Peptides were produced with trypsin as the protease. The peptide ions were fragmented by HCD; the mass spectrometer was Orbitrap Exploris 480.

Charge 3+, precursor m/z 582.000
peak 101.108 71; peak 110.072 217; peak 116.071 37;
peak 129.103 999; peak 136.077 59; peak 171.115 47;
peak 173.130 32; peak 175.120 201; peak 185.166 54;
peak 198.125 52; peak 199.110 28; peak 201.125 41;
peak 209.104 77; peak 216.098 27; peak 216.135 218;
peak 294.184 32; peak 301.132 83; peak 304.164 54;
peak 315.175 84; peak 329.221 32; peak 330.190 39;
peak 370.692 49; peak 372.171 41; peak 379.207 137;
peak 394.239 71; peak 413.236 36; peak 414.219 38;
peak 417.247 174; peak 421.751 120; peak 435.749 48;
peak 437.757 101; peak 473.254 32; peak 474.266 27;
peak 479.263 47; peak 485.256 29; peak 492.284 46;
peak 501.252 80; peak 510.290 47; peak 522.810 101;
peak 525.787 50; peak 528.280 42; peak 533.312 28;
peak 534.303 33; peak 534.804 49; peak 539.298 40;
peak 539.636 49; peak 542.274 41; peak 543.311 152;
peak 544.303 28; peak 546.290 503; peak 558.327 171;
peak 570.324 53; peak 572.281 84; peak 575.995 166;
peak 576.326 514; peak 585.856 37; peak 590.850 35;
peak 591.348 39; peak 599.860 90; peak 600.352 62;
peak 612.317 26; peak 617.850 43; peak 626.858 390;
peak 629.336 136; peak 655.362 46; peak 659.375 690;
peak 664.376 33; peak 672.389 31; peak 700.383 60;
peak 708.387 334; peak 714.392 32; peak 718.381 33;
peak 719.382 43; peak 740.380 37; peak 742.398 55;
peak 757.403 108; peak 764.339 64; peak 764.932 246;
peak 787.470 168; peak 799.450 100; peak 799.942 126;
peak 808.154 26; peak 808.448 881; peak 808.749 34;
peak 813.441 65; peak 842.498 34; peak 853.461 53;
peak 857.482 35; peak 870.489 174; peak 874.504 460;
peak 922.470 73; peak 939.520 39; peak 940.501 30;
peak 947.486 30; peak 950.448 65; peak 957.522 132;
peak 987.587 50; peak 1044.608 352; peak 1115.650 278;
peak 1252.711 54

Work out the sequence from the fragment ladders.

A neutral mass of 1742.978 Da follows from the precursor at m/z 582.000 with charge 3+.

y series | from C-terminus | start H2O + H+ (19.018):
y1 175.120: +156.102 = R
y2 304.164: +129.044 = E
y3 417.247: +113.083 = L/I
y4 546.290: +129.043 = E
y5 659.375: +113.085 = L/I
y6 787.470: +128.095 = K
y7 874.504: +87.034 = S
y8 987.587: +113.083 = L/I
y9 1044.608: +57.021 = G
y10 1115.650: +71.042 = A
y11 1252.711: +137.061 = H
Mass difference, last y ion to MH+: 491.27 = a stretch that the mass alone does not identify

The b series is read from the N-terminus and starts from a proton (1.007):
b2 216.135: +215.128 = maybe K + S; order not shown
b3 329.221: +113.086 = L/I
b4 492.284: +163.063 = Y
b6 700.383: +208.099 = maybe A + H; order not shown
b7 757.403: +57.020 = G
b8 870.489: +113.086 = L/I
b9 957.522: +87.033 = S

The steps fix [215.128]LYHAGLSKLELER, where a mass stands for residues that they leave open. L is written for L/I.

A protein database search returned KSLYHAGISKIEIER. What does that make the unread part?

215.128: KS, 215.127 by calculation
Peptide mass: 1742.968 Da (calculated).

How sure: secure
Peak identities: y1 175.120; y2 304.164; y3 417.247; y4 546.290; y5 659.375; y5++ 330.190; y6 787.470; y6++ 394.239; y7 874.504; y7++ 437.757; y8 987.587; y9 1044.608; y9++ 522.810; y10 1115.650; y10++ 558.327; y11 1252.711; y11++ 626.858; y12++ 708.387; y13++ 764.932; y13+++ 510.290; y14++ 808.448; y14+++ 539.298; b2 216.135; b3 329.221; b4 492.284; b5++ 315.175; b6 700.383; b7 757.403; b7++ 379.207; b8 870.489; b8++ 435.749; b9 957.522; b9++ 479.263; b10++ 543.311; b11++ 599.860; b12++ 664.376; y4-H2O 528.280; y7-NH3 857.482; y11-H2O++ 617.850; y14-H2O++ 799.450; y14-NH3++ 799.942; b2-H2O 198.125; b2-NH3 199.110; b5-NH3 612.317; b7-NH3 740.380; b7-NH3++ 370.692; b8-NH3 853.461; b9-NH3 940.501; b10-H2O++ 534.303; b10-NH3++ 534.804; b11-H2O++ 590.850; a1 101.108; a6 672.389; a8 842.498; precursor-H2O+++ 575.995; precursor-NH3+++ 576.326; int GI 171.115; int SL-CO 173.130; int SL 201.125; int HA 209.104; int YH 301.132; int YHA 372.171; int LYH 414.219; int LYHA 485.256; int SLYH 501.252; imm. H 110.072; imm. Y 136.077; y14+++ iso1 539.636; b11-H2O++ iso1 591.348